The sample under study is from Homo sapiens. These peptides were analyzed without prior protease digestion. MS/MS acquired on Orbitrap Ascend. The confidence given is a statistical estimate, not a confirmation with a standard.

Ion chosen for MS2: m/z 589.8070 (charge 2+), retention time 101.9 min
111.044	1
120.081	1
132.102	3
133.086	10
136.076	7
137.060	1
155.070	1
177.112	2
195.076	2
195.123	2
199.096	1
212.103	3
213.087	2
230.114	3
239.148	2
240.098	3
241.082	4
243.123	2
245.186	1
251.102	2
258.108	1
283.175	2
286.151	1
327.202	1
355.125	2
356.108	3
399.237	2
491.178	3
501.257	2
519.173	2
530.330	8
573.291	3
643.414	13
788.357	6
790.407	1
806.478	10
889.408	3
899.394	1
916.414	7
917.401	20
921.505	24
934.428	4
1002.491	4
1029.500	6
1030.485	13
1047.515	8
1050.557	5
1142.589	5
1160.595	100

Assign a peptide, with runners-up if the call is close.
1. QEDYLRELL, very strong, 99%

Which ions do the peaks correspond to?
132.102 y(1); 136.076 Imm-Y; 230.114 a(2); 240.098 b(2)-H2O; 241.082 b(2)-NH3; 245.186 y(2); 258.108 b(2); 286.151 RE internal; 355.125 b(3)-H2O; 356.108 b(3)-NH3; 399.237 LRE internal; 519.173 b(4)-NH3; 530.330 y(4); 643.414 y(5); 788.357 b(6)-NH3; 806.478 y(6); 916.414 b(7)-H2O; 917.401 b(7)-NH3; 921.505 y(7); 934.428 b(7); 1029.500 b(8)-H2O; 1030.485 b(8)-NH3; 1047.515 b(8); 1050.557 y(8)

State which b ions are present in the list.
b2, b7 and b8.

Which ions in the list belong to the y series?
y1, y2, y4, y5, y6, y7 and y8.

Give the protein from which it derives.
Myosin regulatory light chain 12A (MYL12A, P19105), residues 118 to 126; it is shared, with other genes numbering 1.